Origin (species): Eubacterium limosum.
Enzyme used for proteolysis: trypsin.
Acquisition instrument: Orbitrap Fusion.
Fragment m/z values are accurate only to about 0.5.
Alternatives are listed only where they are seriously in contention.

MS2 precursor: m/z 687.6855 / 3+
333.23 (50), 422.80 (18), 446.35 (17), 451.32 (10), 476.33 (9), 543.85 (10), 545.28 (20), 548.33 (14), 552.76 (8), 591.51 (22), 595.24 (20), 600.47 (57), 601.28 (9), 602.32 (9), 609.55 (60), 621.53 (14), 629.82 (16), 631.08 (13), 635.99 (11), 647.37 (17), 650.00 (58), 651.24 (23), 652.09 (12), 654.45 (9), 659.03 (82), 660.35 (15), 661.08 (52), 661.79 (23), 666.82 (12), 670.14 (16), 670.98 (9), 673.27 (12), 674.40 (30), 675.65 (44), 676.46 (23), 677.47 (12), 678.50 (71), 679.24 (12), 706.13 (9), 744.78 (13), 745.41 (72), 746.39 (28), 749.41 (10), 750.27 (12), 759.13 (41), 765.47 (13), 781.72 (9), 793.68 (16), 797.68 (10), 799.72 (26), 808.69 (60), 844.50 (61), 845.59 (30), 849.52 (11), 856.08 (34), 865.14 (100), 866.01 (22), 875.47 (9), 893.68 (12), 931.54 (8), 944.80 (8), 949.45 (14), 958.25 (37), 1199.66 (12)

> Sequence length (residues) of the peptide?
A total of 19 residues.

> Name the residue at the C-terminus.
Lysine, written K.

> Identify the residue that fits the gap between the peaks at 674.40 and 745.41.
For a gap of 71.01, the match is alanine (A), with residue mass 71.04.

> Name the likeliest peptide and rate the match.
EALGEMEKDTLVAEVLGEK, 0.99

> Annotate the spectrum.
y3 = 333.23, y4 = 446.35, y5 = 545.28, y6 = 674.40, y7 = 745.41, y8 = 844.50, y8^2 = 422.80, y14^2 = 781.72, b10^2 = 552.76, b11^2 = 609.55, b12^2 = 659.03, b14^2 = 759.13, b15^2 = 808.69, b16^2 = 865.14, b17^2 = 893.68, b18^2 = 958.25, b10-H2O^2 = 543.85, b11-H2O^2 = 600.47, b12-H2O^2 = 650.00, b16-H2O^2 = 856.08, y7 iso1 = 746.39, y8 iso1 = 845.59

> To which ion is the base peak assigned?
The signal at m/z 865.14 is annotated b16^2: the first 16 residues (EALGEMEKDTLVAEVL), charge 2+.